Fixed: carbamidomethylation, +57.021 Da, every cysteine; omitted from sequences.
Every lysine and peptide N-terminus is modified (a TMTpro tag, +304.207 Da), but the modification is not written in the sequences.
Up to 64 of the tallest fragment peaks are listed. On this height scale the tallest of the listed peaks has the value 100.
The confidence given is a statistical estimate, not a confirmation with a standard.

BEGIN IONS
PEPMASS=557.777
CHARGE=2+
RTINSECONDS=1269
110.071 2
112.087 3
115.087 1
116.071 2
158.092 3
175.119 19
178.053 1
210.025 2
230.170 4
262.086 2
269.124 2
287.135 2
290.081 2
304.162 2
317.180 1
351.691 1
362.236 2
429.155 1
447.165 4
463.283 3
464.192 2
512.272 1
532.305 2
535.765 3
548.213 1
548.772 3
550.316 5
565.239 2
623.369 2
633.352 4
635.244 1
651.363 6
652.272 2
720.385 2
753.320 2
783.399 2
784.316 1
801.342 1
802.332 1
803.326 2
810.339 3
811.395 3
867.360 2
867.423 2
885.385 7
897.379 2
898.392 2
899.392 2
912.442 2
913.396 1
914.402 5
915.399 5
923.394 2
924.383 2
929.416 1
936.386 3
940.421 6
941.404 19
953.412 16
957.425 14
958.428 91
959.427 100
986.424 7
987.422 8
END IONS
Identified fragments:
y1+	175.119
y2+	304.162
y3+	464.192
y4+	565.239
y5+	652.272
y6+	753.320
b1+	362.236
b2+	463.283
b3+	550.316
b4+	651.363
b5+	811.395
y1-NH3+	158.092
y2-NH3+	287.135
y3-NH3+	447.165
y4-NH3+	548.213
y5-NH3+	635.244
b3-H2O+	532.305
b4-H2O+	633.352
a4+	623.369
a5+	783.399
precursor-H2O++	548.772
imm R-NH3	112.087
Best candidate: GTSTCER, probability 0.99
Modified residues: only the fixed ones | Molecular formula: C37[13C]7H76N12[15N]2O17S | Explained intensity: 18% | Observed mass: 1113.539 Da

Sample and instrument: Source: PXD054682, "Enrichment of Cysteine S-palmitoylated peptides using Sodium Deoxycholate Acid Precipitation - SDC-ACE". Species in the dataset: Acyrthosiphon pisum and Mus musculus. Conditions of this sample: material: tissue membrane protein fraction (pooled TMT mix of six tissues); tmt channels: kidney, heart, brain, liver, brown adipose tissue, white adipose tissue (2 replicates each), tissue mixture; extract: SDC-ACE enriched de-palmitoylated peptides; method: TMTpro labelling, high pH RP fractionation, Orbitrap Exploris 480, HCD; fraction: high pH fraction 05. Proteolysis: trypsin. The experiment used HCD for fragmentation.